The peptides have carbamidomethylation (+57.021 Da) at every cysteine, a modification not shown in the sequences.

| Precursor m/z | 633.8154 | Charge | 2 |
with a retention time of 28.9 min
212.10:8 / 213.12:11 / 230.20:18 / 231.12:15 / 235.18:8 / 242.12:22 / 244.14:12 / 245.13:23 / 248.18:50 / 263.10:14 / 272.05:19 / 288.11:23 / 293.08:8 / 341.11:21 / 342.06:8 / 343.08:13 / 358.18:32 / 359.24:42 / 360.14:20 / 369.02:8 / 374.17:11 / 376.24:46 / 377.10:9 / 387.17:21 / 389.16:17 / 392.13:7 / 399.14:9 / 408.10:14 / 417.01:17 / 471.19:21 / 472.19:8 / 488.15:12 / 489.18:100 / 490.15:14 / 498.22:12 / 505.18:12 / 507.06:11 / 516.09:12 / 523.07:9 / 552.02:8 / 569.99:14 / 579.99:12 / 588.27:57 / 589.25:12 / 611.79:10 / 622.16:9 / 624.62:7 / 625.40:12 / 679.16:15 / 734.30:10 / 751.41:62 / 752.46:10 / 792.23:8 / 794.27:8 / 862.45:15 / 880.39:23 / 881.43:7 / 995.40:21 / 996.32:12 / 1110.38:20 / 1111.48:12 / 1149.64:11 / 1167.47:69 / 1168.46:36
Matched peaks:
a3 244.14
y2 248.18
b3 272.05
y3-H2O 358.18
b4-H2O 369.02
y3 376.24
y3 M+1 377.10
b4 387.17
y4-H2O 471.19
a5 488.15
y4 489.18
y4 M+1 490.15
y8++ or b5-H2O 498.22
b5 516.09
y5 588.27
y5 M+1 589.25
parent-H2O++ 624.62
b6 679.16
y6-NH3 734.30
y6 751.41
y6 M+1 752.46
y7 880.39
y7 M+1 881.43
y8 995.40
y8 M+1 996.32
y9 1110.38
y9 M+1 1111.48
y10 1167.47
y10 M+1 1168.46
What it could be:
1) VGDDEYVLQTK 99%
Mods: none | Chemical formula: C55H87N13O21 | Error: +1.8 ppm | Share of listed intensity explained: 61% | Cleavages seen: 9 of 10 | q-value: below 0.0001 | Protein match: 4-deoxy-L-threo-5-hexosulose-uronate ketol-isomerase (kduI, P50843) | Protein's organism: Bacillus subtilis | Precursor neutral mass: 1265.616 Da | Order not shown by the fragments: T10-K11

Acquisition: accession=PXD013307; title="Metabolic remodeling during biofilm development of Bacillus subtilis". Material from Bacillus subtilis subsp. subtilis NCIB 3610 = ATCC 6051 = DSM 10 was analysed. The sample: strain: NCIB 3610; material: pellicle biofilm cells; time: 28 h. For digestion, trypsin was used. Precursors were fragmented using HCD. Expect fragment mass errors of up to 0.5 m/z.